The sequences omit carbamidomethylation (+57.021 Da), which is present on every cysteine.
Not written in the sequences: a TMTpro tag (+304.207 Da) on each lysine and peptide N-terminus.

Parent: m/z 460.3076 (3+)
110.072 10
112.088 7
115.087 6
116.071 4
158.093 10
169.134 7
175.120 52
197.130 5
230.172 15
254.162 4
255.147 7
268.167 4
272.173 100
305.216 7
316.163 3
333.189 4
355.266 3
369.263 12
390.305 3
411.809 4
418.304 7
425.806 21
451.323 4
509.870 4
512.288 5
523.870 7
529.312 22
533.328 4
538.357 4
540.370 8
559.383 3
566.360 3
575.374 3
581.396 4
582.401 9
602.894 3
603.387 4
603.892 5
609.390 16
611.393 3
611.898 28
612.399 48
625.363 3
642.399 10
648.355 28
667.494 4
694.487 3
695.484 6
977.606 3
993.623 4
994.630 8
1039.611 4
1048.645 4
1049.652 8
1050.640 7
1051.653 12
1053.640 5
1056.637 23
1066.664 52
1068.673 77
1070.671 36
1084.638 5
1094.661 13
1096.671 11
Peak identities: 112.09 imm(R-NH3), 158.09 y1-NH3+, 175.12 y1+, 305.22 cleaved tag, 316.16 y3-NH3+, 333.19 y3+, 369.26 b1++, 425.81 b2++, 512.29 y5-NH3+, 523.87 b4++, 529.31 y5+, 559.38 b5++, 602.89 b6++, 625.36 y6-NH3+, 642.40 y6+
Sequence: KIPVASR 0.90
Chemical formula: C50[13C]14H113N13[15N]4O15 | Calculated mass: 1377.8953 Da | Mass error: +4.1 ppm | Matched intensity: 21% | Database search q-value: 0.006 | From protein: SURP and G-patch domain-containing protein 2 (Sugp2, Q8CH09) | Order not fixed by the main ion series: P3-V4

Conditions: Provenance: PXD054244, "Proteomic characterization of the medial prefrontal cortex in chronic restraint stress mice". Sampled organism(s): Mus musculus. Medial prefrontal cortex lysed in SDS buffer with protease inhibitors, reduced with DTT, alkylated with iodoacetamide, acetone precipitated, digested, TMT labelled; LC-MS/MS on Orbitrap Fusion Lumos. Peptides were generated by digestion with trypsin. Analysis was carried out on Orbitrap Fusion Lumos.